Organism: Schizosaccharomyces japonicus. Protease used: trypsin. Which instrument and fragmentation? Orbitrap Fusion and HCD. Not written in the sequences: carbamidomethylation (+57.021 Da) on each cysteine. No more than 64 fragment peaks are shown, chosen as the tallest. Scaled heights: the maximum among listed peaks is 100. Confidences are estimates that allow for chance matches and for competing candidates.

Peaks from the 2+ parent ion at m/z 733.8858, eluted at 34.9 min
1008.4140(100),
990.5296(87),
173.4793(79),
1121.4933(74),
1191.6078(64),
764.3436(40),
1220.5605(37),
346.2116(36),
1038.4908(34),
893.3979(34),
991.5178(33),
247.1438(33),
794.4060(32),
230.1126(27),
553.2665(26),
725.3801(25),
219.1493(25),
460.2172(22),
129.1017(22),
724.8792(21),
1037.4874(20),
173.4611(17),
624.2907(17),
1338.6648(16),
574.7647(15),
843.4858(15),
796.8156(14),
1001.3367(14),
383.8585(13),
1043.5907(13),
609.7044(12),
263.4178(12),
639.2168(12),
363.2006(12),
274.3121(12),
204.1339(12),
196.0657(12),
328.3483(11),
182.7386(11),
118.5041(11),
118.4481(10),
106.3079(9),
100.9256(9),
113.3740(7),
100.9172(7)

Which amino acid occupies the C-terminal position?
Lysine (K)

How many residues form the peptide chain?
Number of residues: 14.

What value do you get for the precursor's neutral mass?
Neutral mass = 2 × (m/z − 1.00728) = 1465.757 Da.

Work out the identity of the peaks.
* 129.1017 = y1-H2O
* 363.2006 = b3
* 460.2172 = b4-NH3
* 553.2665 = y5
* 624.2907 = y6
* 724.8792 = parent-H2O++
* 725.3801 = parent-NH3++
* 794.4060 = y8
* 843.4858 = b8
* 990.5296 = y10
* 1191.6078 = y12
* 1338.6648 = y13

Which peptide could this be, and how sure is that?
KFSNPVGLAAGYDK 99%

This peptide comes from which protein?
Dihydroorotate dehydrogenase (quinone), mitochondrial (ura3, B6JXQ5), residues 111 to 124.

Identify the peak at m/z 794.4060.
m/z 794.4060 corresponds to y8, i.e. the last 8 residues (GLAAGYDK), charge 1+.